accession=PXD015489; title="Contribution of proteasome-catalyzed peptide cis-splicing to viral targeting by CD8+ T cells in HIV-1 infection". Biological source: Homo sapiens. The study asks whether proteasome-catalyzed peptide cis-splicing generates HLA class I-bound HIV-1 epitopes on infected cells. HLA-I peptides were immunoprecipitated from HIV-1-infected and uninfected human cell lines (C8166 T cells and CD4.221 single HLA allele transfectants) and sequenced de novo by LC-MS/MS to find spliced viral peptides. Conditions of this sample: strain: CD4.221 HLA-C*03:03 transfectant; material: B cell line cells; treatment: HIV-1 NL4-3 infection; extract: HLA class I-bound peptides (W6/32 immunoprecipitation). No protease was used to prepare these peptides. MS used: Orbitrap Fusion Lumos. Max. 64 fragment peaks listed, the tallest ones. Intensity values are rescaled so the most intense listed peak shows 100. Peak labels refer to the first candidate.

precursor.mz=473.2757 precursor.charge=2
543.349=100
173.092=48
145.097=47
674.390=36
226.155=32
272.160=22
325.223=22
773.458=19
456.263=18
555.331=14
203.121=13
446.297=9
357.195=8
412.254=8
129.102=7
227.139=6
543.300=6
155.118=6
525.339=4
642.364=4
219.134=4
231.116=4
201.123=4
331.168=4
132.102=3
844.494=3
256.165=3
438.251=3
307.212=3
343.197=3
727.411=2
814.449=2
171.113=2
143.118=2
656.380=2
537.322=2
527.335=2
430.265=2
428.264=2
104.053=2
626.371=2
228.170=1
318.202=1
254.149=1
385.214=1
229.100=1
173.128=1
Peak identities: y_1 at 132.102, y_2 at 219.134, y_3 at 318.202, y_4 at 446.297, y_5 at 543.349, y_6 at 674.390, y_7 at 773.458, y_8 at 844.494, b_2 at 173.092, b_3 at 272.160, b_7 at 727.411, b_8 at 814.449, y_2-H2O at 201.123, y_5-H2O at 525.339, y_6-H2O at 656.380, b_3-H2O at 254.149, a_2 at 145.097, internal-AV-CO at 143.118, internal-AV at 171.113, internal-VM-CO at 203.121, internal-PK at 226.155, internal-KV at 228.170, internal-MP at 229.100, internal-VM at 231.116, internal-PKV at 325.223, internal-MPK at 357.195, internal-PKVS at 412.254, internal-VMPK at 456.263, imm M at 104.053
Best hit: TAVMPKVSL - 0.99
Modifications: none | Precursor error: +0.4 ppm | Matched intensity: 86% | Bond coverage: 8 of 8 | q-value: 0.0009 | Protein's organism: Homo sapiens